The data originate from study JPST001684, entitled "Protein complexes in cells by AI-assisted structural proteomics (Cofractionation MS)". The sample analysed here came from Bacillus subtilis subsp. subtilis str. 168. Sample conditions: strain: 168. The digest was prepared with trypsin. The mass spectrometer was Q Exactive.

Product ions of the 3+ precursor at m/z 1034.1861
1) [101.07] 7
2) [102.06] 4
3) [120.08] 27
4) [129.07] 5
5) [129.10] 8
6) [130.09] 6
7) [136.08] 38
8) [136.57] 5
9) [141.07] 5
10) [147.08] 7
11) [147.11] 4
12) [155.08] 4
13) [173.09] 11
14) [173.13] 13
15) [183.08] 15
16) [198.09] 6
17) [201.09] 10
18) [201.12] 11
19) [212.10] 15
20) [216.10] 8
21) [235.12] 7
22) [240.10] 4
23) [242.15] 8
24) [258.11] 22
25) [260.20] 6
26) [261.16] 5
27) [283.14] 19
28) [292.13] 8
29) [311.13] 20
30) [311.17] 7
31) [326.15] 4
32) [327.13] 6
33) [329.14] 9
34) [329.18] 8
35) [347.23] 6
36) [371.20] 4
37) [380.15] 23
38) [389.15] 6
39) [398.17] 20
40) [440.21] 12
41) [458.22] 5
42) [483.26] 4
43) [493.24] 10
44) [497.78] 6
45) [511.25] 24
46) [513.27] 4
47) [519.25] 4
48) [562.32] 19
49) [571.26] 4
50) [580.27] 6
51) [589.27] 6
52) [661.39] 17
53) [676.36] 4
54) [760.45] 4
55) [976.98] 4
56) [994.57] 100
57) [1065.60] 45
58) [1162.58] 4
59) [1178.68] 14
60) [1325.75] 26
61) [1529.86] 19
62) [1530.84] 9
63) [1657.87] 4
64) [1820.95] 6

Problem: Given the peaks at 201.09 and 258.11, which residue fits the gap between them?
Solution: gap=57.02; residue=glycine (G); residue mass=57.02

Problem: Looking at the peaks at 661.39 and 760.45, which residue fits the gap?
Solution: They sit 99.06 apart, and that matches valine (V) (residue mass 99.07).

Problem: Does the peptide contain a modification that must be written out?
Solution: No, there is none to report.

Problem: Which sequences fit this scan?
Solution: EAGASLYSLQEMYQGFFLAPHVVSQSLK [high]

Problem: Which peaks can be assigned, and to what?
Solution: 147.11 is y1; 260.20 is y2; 347.23 is y3; 562.32 is y5; 661.39 is y6; 760.45 is y7; 994.57 is y9; 497.78 is y9²⁺; 1065.60 is y10; 1178.68 is y11; 1325.75 is y12; 1529.86 is y14; 1657.87 is y15; 1820.95 is y16; 201.09 is b2; 258.11 is b3; 329.14 is b4; 129.10 is y1-H2O; 130.09 is y1-NH3; 183.08 is b2-H2O; 240.10 is b3-H2O; 311.13 is b4-H2O; 398.17 is b5-H2O; 511.25 is b6-H2O; 102.06 is a1; 173.09 is a2; 129.07 is int(AG); 173.13 is int(SL-CO); 198.09 is int(SQ-H2O); 201.12 is int(SL); 216.10 is int(SQ); 235.12 is int(PH); 242.15 is int(LQ); 261.16 is int(FL); 292.13 is int(YQ); 389.15 is int(QEM); 458.22 is int(SLQE); 101.07 is immonium Q; 120.08 is immonium F; 136.08 is immonium Y

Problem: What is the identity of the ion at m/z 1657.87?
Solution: The peak at m/z 1657.87 belongs to y15, i.e. the last 15 residues (QGFFLAPHVVSQSLK), charge 1+.

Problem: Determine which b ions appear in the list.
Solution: b2, b3 and b4.

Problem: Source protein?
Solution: Uncharacterized protein YnbB (ynbB, P94479), residues 269 to 296.

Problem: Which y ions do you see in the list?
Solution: y1, y2, y3, y5, y6, y7, y9, y10, y11, y12, y14, y15 and y16.